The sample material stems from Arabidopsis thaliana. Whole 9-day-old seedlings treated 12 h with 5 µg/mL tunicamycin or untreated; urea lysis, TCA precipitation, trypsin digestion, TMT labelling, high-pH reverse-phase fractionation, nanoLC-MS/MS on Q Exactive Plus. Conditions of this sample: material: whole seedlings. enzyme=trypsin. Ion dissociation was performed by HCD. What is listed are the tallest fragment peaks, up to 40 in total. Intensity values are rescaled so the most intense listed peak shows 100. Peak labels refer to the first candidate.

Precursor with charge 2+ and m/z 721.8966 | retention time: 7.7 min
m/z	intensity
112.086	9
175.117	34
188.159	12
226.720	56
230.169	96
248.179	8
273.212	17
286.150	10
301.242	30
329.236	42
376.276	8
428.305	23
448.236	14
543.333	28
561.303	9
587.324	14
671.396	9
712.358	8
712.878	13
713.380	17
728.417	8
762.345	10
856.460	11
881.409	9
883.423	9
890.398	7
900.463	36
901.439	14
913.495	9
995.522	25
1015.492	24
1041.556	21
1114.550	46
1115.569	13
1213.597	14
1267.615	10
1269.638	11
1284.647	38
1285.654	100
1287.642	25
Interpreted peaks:
ion	m/z
y1 +R	175.117
y5	587.324
y8 +QGQ	900.463
y9 +N(deam)	1015.492
y10 +V	1114.550
b1 +(tmt)-V	329.236
b2 +V	428.305
b3 +N(deam)	543.333
b4 +Q	671.396
b5 +G	728.417
b6 +Q	856.460
b7 +G	913.495
b8 +Q	1041.556
y2-17	286.150
y8-17	883.423
a1	301.242
precursor-18^2+	712.878
precursor-17^2+	713.380
R-17 immonium	112.086
intact tag	230.169
y10 13C	1115.569
Top hit: (tmt)-VVN(deam)QGQGQVQR - secure
Modifications: a TMT 6/10/11-plex tag on the N-terminus and deamidation on N3
Chemical formula: C57[13C]4H104N19[15N]O20
Theoretical neutral mass: 1441.7840 Da
Precursor error: -3.7 ppm
Share of listed intensity explained: 56%
Cleavages seen: 9 of 10
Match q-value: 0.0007
Order not shown by the fragments: V9-Q10